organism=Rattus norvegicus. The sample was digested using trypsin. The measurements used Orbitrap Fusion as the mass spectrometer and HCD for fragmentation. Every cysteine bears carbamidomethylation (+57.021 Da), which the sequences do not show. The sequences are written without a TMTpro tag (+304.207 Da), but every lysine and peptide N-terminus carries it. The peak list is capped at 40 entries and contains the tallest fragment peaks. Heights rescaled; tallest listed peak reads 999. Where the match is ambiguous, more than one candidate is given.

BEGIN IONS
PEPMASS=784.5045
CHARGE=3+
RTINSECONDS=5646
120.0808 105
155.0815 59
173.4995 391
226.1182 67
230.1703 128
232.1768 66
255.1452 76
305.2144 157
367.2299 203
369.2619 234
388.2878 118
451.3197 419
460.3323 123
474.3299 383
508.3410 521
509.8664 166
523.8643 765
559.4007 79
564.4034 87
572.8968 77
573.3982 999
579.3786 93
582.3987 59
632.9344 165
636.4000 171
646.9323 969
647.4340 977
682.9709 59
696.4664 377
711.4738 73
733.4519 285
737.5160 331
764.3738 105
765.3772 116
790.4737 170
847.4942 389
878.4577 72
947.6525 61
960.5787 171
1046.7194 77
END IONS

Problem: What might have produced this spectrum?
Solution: KPLVVFVLGGPGAGK
Assignment confidence: 99%
Other contenders: none in contention

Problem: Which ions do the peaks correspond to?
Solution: 451.3197 = y1+ +K, 508.3410 = y2+ +G, 579.3786 = y3+ +A, 636.4000 = y4+ +G, 733.4519 = y5+ +P, 367.2299 = y5++, 790.4737 = y6+ +G, 847.4942 = y7+ +G, 960.5787 = y8+ +L, 737.5160 = b1+ +K, 369.2619 = b1++, 947.6525 = b3+ +PL, 474.3299 = b3++, 1046.7194 = b4+ +V, 523.8643 = b4++, 573.3982 = b5++ +V, 646.9323 = b6++ +F, 696.4664 = b7++ +V, 155.0815 = internal GP, 226.1182 = internal PGA, 120.0808 = immonium F, 305.2144 = tag ion, 647.4340 = b6++ 13C

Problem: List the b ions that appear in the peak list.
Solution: b1, b3, b4, b5, b6 and b7.